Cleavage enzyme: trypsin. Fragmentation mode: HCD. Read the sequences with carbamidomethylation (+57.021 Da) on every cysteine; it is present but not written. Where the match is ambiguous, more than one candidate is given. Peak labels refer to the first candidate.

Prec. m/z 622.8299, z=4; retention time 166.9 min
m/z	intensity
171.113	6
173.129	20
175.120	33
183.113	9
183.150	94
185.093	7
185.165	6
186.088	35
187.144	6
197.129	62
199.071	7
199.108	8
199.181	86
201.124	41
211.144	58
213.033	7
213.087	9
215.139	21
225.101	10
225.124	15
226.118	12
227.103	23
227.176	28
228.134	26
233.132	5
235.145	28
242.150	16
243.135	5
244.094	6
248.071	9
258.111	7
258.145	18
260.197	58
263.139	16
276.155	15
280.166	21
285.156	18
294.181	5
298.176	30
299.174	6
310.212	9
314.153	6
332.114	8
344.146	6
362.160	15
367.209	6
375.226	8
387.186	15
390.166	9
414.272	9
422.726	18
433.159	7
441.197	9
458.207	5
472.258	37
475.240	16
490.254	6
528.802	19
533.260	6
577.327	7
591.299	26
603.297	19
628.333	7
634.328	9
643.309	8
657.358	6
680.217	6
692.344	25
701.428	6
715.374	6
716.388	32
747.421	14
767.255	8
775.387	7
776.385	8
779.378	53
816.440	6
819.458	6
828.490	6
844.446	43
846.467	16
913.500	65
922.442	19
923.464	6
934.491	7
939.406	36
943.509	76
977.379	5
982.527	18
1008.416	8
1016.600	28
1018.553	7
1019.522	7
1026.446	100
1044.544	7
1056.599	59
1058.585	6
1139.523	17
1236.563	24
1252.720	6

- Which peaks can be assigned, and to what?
  225.101 b2, 260.197 y2, 280.166 PIS-H2O internal, 294.181 PVP internal, 298.176 PIS internal, 310.212 VIP internal, 344.146 b3-H2O, 362.160 b3, 375.226 y3, 422.726 b7++, 433.159 TTDD internal, 458.207 PISC internal, 472.258 b8++, 475.240 b4, 490.254 y4, 528.802 b9++, 577.327 b10++, 591.299 y5, 603.297 b5, 692.344 y6, 716.388 b6, 779.378 y7, 844.446 b7, 846.467 b15-H2O++, 934.491 y17-H2O++, 939.406 y8, 943.509 b8, 1008.416 y9-H2O, 1026.446 y9, 1056.599 b9, 1139.523 y10, 1236.563 y11, 1252.720 b11

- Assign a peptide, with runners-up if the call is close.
  SHHLQLQVIPVPISCSTTDDIK (99%)

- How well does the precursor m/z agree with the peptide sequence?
  Expected m/z 622.8271; deviation +4.5 ppm.

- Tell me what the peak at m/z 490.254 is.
  m/z 490.254 is due to y4, that is, the last 4 residues (DDIK), charge 1+.

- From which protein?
  CWF19-like protein 1 (CWF19L1, Q69YN2), residues 412 to 433.

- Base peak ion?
  The peak at m/z 1026.446 is assigned to y9, which represents the last 9 residues (SCSTTDDIK), charge 1+.